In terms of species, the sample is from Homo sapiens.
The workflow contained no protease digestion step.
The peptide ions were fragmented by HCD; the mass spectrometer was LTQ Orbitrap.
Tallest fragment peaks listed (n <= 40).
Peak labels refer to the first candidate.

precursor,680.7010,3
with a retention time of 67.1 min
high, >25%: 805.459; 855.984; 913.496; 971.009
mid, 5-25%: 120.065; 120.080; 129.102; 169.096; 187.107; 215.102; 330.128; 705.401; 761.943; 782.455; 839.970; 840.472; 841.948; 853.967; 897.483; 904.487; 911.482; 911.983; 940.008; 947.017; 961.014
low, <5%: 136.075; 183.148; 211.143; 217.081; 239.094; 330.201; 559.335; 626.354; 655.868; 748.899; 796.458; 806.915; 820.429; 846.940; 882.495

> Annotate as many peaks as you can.
120.065: y1
330.201: y3
626.354: y6
782.455: y7
655.868: y11^2+
705.401: y12^2+
761.943: y13^2+
805.459: y14^2+
855.984: y15^2+
913.496: y16^2+
971.009: y17^2+
215.102: b2
330.128: b3
820.429: b14^2+
961.014: b17^2+
796.458: y14-H2O^2+
846.940: b15-H2O^2+
187.107: a2
169.096: internal-AP
183.148: internal-PI-CO
211.143: internal-PI
217.081: internal-DT

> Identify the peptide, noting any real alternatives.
{"VDDTSIVVRWSRPQAPIT": "99%"}

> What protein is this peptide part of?
Fibronectin (FN1, P02751), residues 822 to 839.